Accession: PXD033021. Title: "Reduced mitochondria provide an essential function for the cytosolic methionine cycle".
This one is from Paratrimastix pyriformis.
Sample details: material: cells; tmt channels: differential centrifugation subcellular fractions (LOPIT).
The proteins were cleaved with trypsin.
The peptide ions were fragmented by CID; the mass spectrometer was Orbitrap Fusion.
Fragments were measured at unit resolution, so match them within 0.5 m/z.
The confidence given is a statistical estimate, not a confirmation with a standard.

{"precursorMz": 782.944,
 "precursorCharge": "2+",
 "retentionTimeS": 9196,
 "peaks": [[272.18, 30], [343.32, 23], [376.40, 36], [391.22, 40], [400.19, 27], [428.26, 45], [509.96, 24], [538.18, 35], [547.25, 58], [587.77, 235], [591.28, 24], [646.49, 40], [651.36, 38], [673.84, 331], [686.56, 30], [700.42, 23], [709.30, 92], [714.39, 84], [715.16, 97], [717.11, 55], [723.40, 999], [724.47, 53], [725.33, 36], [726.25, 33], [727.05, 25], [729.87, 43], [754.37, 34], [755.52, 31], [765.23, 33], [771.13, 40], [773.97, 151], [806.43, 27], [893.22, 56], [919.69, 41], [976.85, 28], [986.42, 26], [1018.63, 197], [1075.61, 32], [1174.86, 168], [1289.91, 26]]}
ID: [TMT6plex]-IFTTNLVGVDGVT (99%)
PTMs: a TMT 6/10/11-plex tag on the N-terminus
Molecular formula: C68[13C]4H118N15[15N]O22
Calculated mass: 1563.8711 Da
Cleavages seen: 7 of 12
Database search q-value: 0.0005
Measured neutral mass: 1563.873 Da
Order not fixed by the main ion series: F2-T3, T4-N5, G8-V9, G11-T13
Labelled peaks: b7 1018.63, b9 1174.86, p-H2O²⁺ 773.97, y6 547.25, b6 919.69, y4 391.22, y7 646.49, b5 806.43, b10 1289.91, b3 591.28, b1 343.32